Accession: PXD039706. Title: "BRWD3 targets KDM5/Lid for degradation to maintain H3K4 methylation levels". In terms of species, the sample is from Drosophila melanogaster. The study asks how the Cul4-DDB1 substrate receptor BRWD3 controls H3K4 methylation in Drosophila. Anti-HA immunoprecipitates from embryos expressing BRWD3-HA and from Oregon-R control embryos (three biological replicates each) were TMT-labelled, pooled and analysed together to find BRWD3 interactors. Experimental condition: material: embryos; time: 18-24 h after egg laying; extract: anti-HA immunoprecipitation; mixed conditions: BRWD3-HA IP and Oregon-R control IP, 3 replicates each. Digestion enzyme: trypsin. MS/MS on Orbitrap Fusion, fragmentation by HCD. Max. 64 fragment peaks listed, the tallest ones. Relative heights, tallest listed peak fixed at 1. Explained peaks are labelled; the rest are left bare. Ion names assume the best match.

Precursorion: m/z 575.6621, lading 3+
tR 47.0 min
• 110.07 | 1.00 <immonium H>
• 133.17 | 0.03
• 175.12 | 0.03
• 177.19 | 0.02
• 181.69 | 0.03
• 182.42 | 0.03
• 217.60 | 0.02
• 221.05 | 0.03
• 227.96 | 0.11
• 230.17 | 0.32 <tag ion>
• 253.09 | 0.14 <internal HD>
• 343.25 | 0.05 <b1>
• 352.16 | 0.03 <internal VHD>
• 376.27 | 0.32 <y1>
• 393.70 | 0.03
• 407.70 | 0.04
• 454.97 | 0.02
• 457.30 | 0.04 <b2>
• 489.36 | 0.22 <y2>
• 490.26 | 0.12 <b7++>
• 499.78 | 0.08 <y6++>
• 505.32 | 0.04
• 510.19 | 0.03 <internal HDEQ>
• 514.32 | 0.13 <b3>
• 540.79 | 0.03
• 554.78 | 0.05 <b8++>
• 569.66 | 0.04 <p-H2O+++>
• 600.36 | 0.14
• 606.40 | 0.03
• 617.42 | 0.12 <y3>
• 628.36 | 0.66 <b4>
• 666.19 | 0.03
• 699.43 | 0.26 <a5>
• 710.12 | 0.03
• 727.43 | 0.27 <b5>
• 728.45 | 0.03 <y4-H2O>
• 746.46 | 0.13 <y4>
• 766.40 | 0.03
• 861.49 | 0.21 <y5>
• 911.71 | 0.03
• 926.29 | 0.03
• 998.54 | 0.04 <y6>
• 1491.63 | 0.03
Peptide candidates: {"[+229.1629]-LNGNVHDEQLK[+229.1629]": "very strong"}
Molecular formula: C69[13C]8H127N19[15N]2O23 | Monoisotopic mass: 1723.9623 Da | Mass error: +1.3 ppm | Explained intensity: 84% | Bonds covered: 10 of 10 | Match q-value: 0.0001 | From protein: E3 ubiquitin-protein ligase CHIP (STUB1, Q9XYW6) | Taxon: Drosophila melanogaster | Order not shown by the fragments: none